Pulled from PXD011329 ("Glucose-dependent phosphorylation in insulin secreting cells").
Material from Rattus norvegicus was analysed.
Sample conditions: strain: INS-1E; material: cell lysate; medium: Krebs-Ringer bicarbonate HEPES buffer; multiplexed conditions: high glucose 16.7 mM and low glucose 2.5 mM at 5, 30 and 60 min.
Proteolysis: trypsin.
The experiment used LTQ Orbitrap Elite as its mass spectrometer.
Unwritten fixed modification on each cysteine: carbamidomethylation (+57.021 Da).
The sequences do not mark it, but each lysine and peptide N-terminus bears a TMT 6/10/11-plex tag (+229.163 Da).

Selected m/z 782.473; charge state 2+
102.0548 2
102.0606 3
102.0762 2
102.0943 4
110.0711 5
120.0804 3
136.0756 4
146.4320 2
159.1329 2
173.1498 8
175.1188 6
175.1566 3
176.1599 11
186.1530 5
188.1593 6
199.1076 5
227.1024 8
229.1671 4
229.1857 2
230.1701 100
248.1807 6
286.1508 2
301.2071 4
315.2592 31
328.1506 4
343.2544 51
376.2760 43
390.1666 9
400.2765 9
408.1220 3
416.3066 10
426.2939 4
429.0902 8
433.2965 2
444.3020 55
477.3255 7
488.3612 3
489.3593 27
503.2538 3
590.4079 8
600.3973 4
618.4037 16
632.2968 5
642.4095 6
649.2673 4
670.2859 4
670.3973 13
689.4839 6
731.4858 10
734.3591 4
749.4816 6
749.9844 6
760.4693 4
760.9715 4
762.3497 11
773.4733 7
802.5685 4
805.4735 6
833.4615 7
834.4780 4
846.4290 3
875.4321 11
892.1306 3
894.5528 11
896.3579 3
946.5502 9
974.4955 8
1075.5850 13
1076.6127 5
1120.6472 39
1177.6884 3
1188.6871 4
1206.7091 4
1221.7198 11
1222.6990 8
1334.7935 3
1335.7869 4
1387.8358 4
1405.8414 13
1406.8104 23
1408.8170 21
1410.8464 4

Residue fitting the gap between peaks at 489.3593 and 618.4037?
A difference of 129.0444 is observed; it matches glutamate (E), residue mass 129.0426.

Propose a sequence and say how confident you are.
LTPEYLELK, 99%

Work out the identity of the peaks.
230.1701 (intact tag), 444.3020 (b2), 343.2544 (b1), 376.2760 (y1), 1120.6472 (y7), 315.2592 (a1), 489.3593 (y2), 618.4037 (y3), 1075.5850 (b7), 670.3973 (b4), 894.5528 (y5), 416.3066 (a2), 731.4858 (y4), 946.5502 (b6), 390.1666 (int. PEY), 227.1024 (int. PE), 773.4733 (precursor-H2O^2), 833.4615 (b5), 199.1076 (int. TP), 632.2968 (int. PEYLE), 136.0756 (imm. Y), 426.2939 (b2-H2O), 328.1506 (int. TPE), 600.3973 (y3-H2O), 503.2538 (int. PEYL), 102.0548 (imm. E)

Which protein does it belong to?
Erlin-1 (Erlin1, B1WBY7), residues 343 to 351.

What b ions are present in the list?
b1, b2, b4, b5, b6 and b7.

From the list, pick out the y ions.
y1, y2, y3, y4, y5 and y7.